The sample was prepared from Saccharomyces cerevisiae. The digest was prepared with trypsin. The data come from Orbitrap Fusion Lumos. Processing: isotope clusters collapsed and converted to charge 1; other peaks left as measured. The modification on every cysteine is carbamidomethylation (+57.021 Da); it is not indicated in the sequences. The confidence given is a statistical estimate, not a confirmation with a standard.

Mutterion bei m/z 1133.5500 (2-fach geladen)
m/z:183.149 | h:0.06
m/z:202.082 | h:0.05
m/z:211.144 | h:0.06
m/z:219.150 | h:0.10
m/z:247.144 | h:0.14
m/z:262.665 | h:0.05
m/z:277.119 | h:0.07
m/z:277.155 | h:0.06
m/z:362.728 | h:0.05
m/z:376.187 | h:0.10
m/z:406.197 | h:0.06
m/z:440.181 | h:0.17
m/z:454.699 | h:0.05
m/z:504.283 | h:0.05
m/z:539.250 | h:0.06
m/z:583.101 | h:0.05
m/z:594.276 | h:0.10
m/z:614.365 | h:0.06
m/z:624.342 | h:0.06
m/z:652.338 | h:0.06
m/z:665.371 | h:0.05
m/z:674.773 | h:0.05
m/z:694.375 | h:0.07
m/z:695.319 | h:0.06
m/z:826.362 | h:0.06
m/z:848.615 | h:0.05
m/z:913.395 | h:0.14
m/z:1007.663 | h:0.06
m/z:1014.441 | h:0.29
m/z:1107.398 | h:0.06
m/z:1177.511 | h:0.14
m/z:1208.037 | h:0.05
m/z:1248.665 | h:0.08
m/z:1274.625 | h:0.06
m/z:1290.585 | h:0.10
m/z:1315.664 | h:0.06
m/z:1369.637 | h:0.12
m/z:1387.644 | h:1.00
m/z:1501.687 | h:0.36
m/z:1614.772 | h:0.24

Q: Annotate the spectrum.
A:
ion	m/z
y6	594.28
y7	695.32
y8	826.36
y9	913.40
y10	1014.44
y11	1177.51
y12	1290.59
y13	1387.64
y14	1501.69
y15	1614.77
b2	247.14
b3	376.19
b4	539.25
b5	652.34
y13-H2O	1369.64
a2	219.15
a5	624.34
int(PL-CO)	183.15
int(PL)	211.14
int(FE)	277.12
int(YL)	277.16
int(EYL)	406.20
int(FEY)	440.18
int(YLLN)	504.28

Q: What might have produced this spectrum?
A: VFEYLLNPLYTSMTSSGESK 99%

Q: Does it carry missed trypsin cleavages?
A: There are none.

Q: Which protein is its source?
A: THO complex subunit 2 (THO2, P53552), residues 444 to 463.